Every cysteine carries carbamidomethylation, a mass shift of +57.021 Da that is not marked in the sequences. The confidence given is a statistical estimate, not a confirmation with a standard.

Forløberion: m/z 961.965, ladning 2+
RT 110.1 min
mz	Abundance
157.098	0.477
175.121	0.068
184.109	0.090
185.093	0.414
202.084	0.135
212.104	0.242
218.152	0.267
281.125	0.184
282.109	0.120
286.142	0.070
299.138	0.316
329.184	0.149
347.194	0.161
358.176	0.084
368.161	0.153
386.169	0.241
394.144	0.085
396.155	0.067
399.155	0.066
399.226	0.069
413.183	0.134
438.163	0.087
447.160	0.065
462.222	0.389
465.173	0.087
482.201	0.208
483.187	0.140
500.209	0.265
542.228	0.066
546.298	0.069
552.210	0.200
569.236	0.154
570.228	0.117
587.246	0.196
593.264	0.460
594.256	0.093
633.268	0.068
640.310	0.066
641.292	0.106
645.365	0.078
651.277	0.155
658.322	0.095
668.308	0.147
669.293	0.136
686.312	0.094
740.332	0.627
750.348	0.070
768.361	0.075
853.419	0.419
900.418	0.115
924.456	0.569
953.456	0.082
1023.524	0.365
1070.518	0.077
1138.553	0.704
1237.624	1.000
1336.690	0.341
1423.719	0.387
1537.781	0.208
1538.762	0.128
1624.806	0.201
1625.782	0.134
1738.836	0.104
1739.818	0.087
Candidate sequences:
1) SPNSNSVVDVALFMDEAK: very high
Modifications: none
Chemical formula: C82H131N21O30S
Calculated monoisotopic mass: 1921.9091 Da
Explained intensity: 84%
Backbone bonds with an ion: 15 of 17
Organism: Bombyx mori
Neutral mass: 1921.915 Da
Residues the ladder does not order: S1-P2, A17-K18
Assignments: 157.098 (a2), 184.109 (internal-PN-CO), 185.093 (b2), 202.084 (internal-NS), 212.104 (internal-PN), 218.152 (y2), 281.125 (b3-H2O), 282.109 (b3-NH3), 286.142 (internal-DVA), 299.138 (b3), 329.184 (y3-H2O), 347.194 (y3), 358.176 (a4), 368.161 (b4-H2O), 386.169 (b4), 394.144 (internal-FMD), 399.226 (internal-DVAL), 413.183 (internal-PNSN), 447.160 (internal-MDEA), 462.222 (y4), 482.201 (b5-H2O), 483.187 (b5-NH3), 500.209 (b5), 569.236 (b6-H2O), 587.246 (b6), 593.264 (y5), 658.322 (a7), 668.308 (b7-H2O), 669.293 (b7-NH3), 686.312 (b7), 740.332 (y6), 768.361 (b8-NH3), 853.419 (y7), 900.418 (b9), 924.456 (y8), 953.456 (precursor-NH3++), 1023.524 (y9), 1070.518 (b11), 1138.553 (y10), 1237.624 (y11), 1336.690 (y12), 1423.719 (y13), 1624.806 (y15), 1738.836 (y16)

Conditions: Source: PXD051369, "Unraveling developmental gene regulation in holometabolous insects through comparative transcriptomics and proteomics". Sampled organism(s): Bombyx mori. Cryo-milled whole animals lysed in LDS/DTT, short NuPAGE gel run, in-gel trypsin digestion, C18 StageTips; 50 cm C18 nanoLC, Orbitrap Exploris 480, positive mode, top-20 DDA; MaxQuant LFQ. Sample details: material: whole animal; time: egg, freshly laid (white); stage: egg. Digestion: trypsin. Fragmentation was carried out by HCD, with Orbitrap Exploris 480 as the instrument.